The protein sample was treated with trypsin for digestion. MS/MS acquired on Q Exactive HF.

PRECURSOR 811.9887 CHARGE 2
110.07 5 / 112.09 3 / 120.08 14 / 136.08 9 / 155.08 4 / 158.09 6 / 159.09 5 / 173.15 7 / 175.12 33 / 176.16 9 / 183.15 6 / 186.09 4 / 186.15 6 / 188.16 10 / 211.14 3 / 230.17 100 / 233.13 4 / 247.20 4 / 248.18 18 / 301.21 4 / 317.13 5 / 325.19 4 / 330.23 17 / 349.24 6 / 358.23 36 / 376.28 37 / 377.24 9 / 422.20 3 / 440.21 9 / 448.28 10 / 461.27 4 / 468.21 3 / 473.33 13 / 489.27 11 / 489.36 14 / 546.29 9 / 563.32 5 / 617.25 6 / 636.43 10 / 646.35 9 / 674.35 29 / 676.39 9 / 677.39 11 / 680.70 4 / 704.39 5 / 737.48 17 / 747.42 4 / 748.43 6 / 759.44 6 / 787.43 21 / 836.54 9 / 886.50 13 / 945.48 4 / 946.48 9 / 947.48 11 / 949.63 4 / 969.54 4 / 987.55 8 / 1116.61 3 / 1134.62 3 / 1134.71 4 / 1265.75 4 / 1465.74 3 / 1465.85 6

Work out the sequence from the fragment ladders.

For precursor m/z 811.9887 and charge 2+: neutral mass 1621.963 Da.

y series from the C-terminal end, starting value H2O + H+ (19.018):
y1 376.28: +357.26 = K(+229.16)
y2 489.36: +113.08 = L/I
y3 636.43: +147.07 = F
y4 737.48: +101.05 = T
y5 836.54: +99.06 = V
y6 949.63: +113.09 = L/I
y8 1134.71: +185.08 = a mass that would fit A + N, or G + Q
y9 1265.75: +131.04 = M
Subtracting the last y ion from MH+: 357.22 = Q with the terminal +229.16

b series | from N-terminus | start H+ (1.007):
b1 358.23: +357.22 = Q with the terminal +229.16
b2 489.27: +131.04 = M
b3 546.29: +57.02 = G
b4 674.35: +128.06 = Q
b5 787.43: +113.08 = L/I
b6 886.50: +99.07 = V
b7 987.55: +101.05 = T
b8 1134.62: +147.07 = F
From the last b ion to the whole peptide (MH+, less water): 470.34 = a mass that would fit K(+229.16) + L/I

The peptide matched here is [TMT6plex]-QMGQLVTFIK[TMT6plex]; its mass is calculated as 1621.963 Da. Telling L from I takes more than these masses.

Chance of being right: 99%
Peak assignments: {"Imm-F": 120.08, "internal GQ-CO": 158.09, "internal GQ": 186.09, "intact tag": 230.17, "internal MGQ": 317.13, "a1": 330.23, "b1": 358.23, "y1": 376.28, "a2": 461.27, "b2": 489.27, "y2": 489.36, "b3": 546.29, "y3": 636.43, "a4": 646.35, "b4": 674.35, "y4": 737.48, "a5": 759.44, "b5": 787.43, "y5": 836.54, "b6": 886.50, "y6": 949.63, "b7-H2O": 969.54, "b7": 987.55, "b8-H2O": 1116.61, "b8": 1134.62, "y8": 1134.71, "y9": 1265.75}